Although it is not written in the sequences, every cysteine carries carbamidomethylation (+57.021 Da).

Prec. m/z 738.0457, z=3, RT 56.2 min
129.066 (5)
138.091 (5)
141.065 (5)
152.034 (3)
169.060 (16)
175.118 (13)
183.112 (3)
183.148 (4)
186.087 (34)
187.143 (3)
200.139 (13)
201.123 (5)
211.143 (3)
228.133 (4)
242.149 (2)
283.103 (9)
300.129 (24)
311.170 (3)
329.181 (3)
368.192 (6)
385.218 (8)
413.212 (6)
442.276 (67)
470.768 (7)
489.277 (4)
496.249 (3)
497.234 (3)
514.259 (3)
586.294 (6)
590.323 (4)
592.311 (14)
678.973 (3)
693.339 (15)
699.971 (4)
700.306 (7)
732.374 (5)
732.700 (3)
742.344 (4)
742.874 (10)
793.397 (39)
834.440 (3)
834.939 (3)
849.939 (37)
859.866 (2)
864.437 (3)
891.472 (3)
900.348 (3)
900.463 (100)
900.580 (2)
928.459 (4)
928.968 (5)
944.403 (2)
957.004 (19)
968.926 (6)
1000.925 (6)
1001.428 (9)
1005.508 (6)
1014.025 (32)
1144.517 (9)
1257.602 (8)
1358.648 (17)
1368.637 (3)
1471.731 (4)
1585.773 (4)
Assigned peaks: 175.12 y1, 442.28 y4, 470.77 y8++, 592.31 y10++, 693.34 y12++, 742.87 y13++, 1585.77 y14, 793.40 y14++, 849.94 y15++, 900.46 y16++, 957.00 y17++, 1014.03 y18++, 186.09 b2, 300.13 b3, 413.21 b4, 514.26 b5, 1005.51 y18-NH3++, 169.06 b2-NH3, 283.10 b3-NH3, 496.25 b5-H2O, 497.23 b5-NH3, 385.22 a4, 732.37 parent-NH3+++, 183.11 int TV-H2O, 200.14 int NI-CO, 201.12 int TV, 228.13 int NI, 311.17 int NIT-H2O, 329.18 int NIT
First choice: GQNITITVSDQDLNRDPAVR 99%
Mods: none
Theoretical neutral mass: 2211.1244 Da
Precursor mass error: -4.1 ppm
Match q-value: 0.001
From protein: Uncharacterized protein (NVIE_016740, A0A060HS03)
Location: 726-745
Species: Nitrososphaera viennensis
Precursor neutral mass: 2211.115 Da
Termini: one end was not made by the enzyme
Residues whose order the peaks leave open: G1-Q2, S9-D10, Q11-D12, L13-D16, P17-V19

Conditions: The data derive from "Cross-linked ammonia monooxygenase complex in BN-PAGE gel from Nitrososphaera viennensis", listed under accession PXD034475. Sample source (organism): Nitrososphaera viennensis EN76. The study investigates the subunit composition and structure of the archaeal ammonia monooxygenase (AMO) complex. This dataset holds the in-gel DSSO cross-linking of the AMO band cut from a blue-native PAGE gel of Nitrososphaera viennensis membrane extracts, one sample measured with and without FAIMS at several compensation voltages. Sample details: strain: EN76; material: membrane protein complex (ammonia monooxygenase band); treatment: DSSO cross-linking; medium: freshwater medium with ammonium chloride and pyruvate, continuous culture; extract: DDM membrane extract, BN-PAGE band 7. The protease used was trypsin. Fragmentation: HCD; instrument: Q Exactive HF.